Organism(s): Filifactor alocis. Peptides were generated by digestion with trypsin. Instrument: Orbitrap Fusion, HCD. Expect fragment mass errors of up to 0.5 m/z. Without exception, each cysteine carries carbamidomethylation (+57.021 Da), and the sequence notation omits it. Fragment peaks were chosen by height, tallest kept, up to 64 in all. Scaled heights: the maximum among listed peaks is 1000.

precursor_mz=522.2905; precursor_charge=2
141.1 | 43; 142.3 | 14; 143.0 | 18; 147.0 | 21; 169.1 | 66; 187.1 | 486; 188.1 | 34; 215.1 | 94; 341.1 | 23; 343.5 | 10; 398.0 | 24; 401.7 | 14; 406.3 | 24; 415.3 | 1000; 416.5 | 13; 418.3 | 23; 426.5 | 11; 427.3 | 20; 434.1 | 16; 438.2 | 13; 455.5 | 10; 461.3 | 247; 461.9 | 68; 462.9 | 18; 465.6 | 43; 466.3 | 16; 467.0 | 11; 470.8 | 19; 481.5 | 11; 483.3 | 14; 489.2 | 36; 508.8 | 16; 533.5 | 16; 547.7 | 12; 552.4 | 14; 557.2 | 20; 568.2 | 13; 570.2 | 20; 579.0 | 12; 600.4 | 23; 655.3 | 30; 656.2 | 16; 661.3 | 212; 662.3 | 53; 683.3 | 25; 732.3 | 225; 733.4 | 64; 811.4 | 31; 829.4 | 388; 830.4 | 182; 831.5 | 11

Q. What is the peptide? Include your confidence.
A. TIPAGDATGLK
Assignment confidence: 99%

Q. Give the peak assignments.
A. y1 (147.0), a2 (187.1), b2 (215.1), y9^2 (415.3), y4 (418.3), y5 (489.2), y7 (661.3), y7 M+1 (662.3), y8 (732.3), y8 M+1 (733.4), y9-H2O (811.4), y9 (829.4), y9 M+1 (830.4)

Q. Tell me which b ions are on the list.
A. b2.

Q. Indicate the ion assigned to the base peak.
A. m/z 415.3 represents y9^2, namely the last 9 residues (PAGDATGLK), charge 2+.

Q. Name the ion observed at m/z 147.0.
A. The annotation at m/z 147.0 is y1, which stands for the last residue (K), charge 1+.